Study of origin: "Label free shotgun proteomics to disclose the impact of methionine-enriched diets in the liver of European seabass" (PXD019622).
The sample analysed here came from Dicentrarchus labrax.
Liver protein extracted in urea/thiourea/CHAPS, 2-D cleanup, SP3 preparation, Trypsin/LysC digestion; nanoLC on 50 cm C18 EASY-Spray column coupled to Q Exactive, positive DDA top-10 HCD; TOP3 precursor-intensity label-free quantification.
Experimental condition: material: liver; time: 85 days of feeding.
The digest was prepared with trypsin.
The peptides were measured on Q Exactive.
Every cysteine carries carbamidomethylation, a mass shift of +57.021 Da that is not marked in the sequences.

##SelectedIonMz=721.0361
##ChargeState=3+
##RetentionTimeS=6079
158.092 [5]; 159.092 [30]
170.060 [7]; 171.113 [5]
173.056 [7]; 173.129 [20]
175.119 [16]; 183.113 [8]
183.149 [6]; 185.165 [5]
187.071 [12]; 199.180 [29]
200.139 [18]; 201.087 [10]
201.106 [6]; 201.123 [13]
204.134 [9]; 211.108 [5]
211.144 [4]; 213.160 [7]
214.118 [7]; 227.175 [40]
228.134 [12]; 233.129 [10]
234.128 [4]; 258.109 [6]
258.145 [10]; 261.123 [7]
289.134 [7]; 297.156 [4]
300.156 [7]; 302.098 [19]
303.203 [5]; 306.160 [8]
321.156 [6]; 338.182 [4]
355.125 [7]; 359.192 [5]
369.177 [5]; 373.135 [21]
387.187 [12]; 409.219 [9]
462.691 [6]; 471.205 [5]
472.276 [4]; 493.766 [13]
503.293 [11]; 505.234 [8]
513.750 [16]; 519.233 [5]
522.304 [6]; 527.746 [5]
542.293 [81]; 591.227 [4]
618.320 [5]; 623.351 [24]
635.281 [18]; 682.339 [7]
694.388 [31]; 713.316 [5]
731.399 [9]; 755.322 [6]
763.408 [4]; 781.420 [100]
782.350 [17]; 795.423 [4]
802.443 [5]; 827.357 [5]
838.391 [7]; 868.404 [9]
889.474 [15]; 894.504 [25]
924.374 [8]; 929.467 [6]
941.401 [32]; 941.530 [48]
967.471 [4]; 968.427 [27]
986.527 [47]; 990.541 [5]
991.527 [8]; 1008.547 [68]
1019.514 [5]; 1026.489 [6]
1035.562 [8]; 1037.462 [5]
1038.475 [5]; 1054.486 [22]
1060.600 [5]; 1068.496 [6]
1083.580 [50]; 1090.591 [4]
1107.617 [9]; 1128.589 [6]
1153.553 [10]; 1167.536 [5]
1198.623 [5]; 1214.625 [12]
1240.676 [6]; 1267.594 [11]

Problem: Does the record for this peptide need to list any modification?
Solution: No, there is none to report.

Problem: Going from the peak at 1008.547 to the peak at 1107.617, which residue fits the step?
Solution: It works out to 99.070, which fits valine (V) (residue mass 99.068).

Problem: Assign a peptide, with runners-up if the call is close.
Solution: WFQNHGGNIVNISATLAYR
Confidence: 99%
Competing matches: -

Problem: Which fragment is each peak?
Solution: 158.09 is y1-NH3+, 159.09 is imm(W), 175.12 is y1+, 306.16 is a2+, 321.16 is y2-NH3+, 338.18 is y2+, 409.22 is y3+, 462.69 is b8-NH3++, 471.21 is b8++, 519.23 is b9-NH3++, 522.30 is y4+, 527.75 is b9++, 623.35 is y5+, 694.39 is y6+, 713.32 is b5+, 763.41 is y7-H2O+, 781.42 is y7+, 827.36 is b7+, 894.50 is y8+, 924.37 is b8-NH3+, 941.40 is b8+, 990.54 is y9-H2O+, 991.53 is y9-NH3+, 1008.55 is y9+, 1026.49 is a9+, 1037.46 is b9-NH3+, 1054.49 is b9+, 1090.59 is y10-NH3+, 1107.62 is y10+, 1153.55 is b10+, 1267.59 is b11+
Likely also present: IIMPPSALDQLSR, 2+, precursor 720.90. Ions: 227.18 is b2+, 503.29 is y4+, 618.32 is y5+, 731.40 is y6+, 802.44 is y7+, 889.47 is y8+, 986.53 is y9+, 1083.58 is y10+, 1214.63 is y11+